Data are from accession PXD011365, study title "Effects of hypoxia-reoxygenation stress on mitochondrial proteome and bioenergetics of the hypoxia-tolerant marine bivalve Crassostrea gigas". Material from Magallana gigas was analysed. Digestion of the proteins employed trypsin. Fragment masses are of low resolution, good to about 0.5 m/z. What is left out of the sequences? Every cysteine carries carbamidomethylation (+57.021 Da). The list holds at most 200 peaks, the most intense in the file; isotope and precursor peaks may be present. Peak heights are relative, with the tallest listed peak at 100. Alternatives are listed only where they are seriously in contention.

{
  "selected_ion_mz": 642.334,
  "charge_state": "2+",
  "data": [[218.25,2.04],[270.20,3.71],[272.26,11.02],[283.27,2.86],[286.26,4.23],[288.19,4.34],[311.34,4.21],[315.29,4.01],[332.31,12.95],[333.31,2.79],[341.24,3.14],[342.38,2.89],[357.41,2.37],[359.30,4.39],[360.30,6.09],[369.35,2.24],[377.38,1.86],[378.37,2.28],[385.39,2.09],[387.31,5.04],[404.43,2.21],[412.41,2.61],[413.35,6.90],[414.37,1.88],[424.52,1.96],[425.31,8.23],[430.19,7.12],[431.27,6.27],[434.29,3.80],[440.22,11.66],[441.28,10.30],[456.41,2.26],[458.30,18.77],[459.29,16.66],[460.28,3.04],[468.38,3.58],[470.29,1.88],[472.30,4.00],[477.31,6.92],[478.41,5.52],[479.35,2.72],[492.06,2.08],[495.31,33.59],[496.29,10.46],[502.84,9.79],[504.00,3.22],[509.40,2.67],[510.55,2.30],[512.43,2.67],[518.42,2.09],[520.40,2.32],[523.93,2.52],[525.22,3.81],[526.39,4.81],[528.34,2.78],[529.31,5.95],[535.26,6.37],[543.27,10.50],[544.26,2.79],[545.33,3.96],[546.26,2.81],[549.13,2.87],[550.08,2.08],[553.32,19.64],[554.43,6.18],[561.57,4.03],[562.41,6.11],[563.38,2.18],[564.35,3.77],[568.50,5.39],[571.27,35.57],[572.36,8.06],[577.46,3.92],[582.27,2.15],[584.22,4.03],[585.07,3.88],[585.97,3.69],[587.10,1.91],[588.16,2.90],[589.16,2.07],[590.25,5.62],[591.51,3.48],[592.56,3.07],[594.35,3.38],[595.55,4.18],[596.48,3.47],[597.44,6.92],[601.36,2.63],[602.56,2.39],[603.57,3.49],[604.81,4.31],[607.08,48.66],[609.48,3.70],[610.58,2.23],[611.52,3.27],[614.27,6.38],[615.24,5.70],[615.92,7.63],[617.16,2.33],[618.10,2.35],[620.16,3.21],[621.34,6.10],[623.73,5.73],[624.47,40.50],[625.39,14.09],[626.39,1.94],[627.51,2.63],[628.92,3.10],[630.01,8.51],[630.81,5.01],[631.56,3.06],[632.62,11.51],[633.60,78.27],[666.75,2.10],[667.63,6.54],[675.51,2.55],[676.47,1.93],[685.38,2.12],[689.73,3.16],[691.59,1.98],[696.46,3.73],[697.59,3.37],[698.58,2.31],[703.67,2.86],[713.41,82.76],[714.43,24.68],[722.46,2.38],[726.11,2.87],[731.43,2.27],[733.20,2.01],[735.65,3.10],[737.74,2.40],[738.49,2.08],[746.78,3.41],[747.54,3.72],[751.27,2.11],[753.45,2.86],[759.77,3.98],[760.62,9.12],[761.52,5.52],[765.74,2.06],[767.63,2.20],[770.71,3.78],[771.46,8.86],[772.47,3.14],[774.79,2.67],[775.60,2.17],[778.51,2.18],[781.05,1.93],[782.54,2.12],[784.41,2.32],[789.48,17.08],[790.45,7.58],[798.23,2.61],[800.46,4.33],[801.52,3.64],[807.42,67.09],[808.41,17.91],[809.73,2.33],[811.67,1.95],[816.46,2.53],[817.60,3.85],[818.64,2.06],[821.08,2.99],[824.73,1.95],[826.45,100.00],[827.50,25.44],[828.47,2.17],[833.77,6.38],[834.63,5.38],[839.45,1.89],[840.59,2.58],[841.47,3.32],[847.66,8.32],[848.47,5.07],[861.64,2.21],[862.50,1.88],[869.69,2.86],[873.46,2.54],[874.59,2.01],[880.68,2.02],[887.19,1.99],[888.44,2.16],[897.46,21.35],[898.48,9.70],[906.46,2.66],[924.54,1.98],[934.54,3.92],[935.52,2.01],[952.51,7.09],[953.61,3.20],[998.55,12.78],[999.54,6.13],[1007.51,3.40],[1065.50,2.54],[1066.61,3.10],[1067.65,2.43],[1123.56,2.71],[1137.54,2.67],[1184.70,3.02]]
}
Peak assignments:
* 218.25 = y2
* 286.26 = b3
* 332.31 = y3
* 387.31 = b4
* 440.22 = b5-H2O
* 458.30 = b5
* 495.31 = y4
* 496.29 = y4 13C
* 553.32 = b6-H2O
* 554.43 = b6-H2O 13C
* 571.27 = b6
* 572.36 = b6 13C
* 624.47 = b7-H2O or y5-H2O
* 633.60 = precursor-H2O^2
* 713.41 = y6
* 714.43 = y6 13C
* 771.46 = b8-H2O
* 772.47 = b8-H2O 13C
* 789.48 = b8
* 790.45 = b8 13C
* 826.45 = y7
* 827.50 = y7 13C
* 897.46 = y8
* 898.48 = y8 13C
* 934.54 = b9-H2O
* 935.52 = b9-H2O 13C
* 952.51 = b9
* 953.61 = b9 13C
* 998.55 = y9
* 999.54 = y9 13C
* 1066.61 = b10
* 1067.65 = b10 13C
Proposed peptide: VGETALAFYNAK
Confidence: high
PTMs: none
Matched intensity: 45%
Cleavages seen: 7 of 11
Measured neutral mass: 1282.653 Da